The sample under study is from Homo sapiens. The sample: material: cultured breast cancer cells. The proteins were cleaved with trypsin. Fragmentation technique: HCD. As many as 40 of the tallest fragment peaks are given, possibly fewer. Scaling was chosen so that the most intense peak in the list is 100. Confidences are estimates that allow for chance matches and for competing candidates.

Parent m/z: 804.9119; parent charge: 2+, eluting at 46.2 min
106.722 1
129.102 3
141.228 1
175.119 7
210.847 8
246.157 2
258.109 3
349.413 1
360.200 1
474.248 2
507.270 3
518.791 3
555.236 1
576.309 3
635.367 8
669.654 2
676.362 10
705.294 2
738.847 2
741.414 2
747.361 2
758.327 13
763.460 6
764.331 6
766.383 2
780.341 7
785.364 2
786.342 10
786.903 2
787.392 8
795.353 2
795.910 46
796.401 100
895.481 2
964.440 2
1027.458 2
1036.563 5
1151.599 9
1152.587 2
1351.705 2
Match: QETVDC[Carbamidomethyl]LKKFNAR 99%
Backbone bonds with an ion: 9 of 12 | Measured neutral mass: 1607.809 Da | Stretches of unproven order: Q1-E2, T3-V4, C6-L7
Fragment assignments: 796.401 -> parent-NH3 2+; 795.910 -> parent-H2O 2+; 676.362 -> y11 2+; 1151.599 -> y9; 635.367 -> y5; 175.119 -> y1; 763.460 -> y6; 1036.563 -> y8; 258.109 -> b2; 576.309 -> y9 2+; 518.791 -> y8 2+; 507.270 -> y4; 1351.705 -> y11; 246.157 -> y2; 555.236 -> b5-H2O; 360.200 -> y3